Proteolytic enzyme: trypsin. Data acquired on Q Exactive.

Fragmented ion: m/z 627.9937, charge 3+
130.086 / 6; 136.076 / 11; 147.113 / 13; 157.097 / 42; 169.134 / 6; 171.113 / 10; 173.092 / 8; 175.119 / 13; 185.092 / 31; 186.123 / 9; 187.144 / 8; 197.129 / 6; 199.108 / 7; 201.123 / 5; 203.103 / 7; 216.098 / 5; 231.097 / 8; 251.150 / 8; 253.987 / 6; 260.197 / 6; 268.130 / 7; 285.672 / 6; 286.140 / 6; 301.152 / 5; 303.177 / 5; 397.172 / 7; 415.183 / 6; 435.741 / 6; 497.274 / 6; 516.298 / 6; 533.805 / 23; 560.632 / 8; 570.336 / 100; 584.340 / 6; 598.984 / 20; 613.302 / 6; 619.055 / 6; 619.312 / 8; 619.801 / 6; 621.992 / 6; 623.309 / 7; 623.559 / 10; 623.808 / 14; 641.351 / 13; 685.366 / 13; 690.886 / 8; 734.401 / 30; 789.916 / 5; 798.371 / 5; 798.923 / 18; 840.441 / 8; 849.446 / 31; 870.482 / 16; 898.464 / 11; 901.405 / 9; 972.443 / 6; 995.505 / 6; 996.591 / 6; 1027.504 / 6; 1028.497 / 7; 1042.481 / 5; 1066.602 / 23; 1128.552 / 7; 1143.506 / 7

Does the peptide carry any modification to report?
No.

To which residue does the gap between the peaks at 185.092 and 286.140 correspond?
Measured gap 101.048 versus residue mass 101.048: a match to threonine (T).

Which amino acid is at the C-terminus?
Arginine, written R.

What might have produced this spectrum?
SPTESVNTPVGKDPGLAGR
Confidence: 0.99

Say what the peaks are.
157.10 is a2 | 169.13 is int. PV-CO | 171.11 is int. GL | 175.12 is y1 | 185.09 is b2 | 186.12 is int. GK | 197.13 is int. PV | 199.11 is int. PT | 203.10 is int. TE-CO | 216.10 is int. NT | 231.10 is int. TE | 268.13 is b3-H2O | 285.67 is y6²⁺ | 286.14 is b3 | 301.15 is int. SVN | 303.18 is y3 | 397.17 is b4-H2O | 415.18 is b4 | 435.74 is y9²⁺ | 497.27 is int. PVGKD | 533.81 is y11²⁺ | 570.34 is y6 | 598.98 is y18³⁺ | 621.99 is prec-H2O³⁺ | 641.35 is y13²⁺ | 685.37 is y7 | 690.89 is y14²⁺ | 734.40 is y15²⁺ | 789.92 is y16-H2O²⁺ | 798.37 is b8-H2O | 798.92 is y16²⁺ | 840.44 is y17-H2O²⁺ | 849.45 is y17²⁺ | 870.48 is y9 | 1066.60 is y11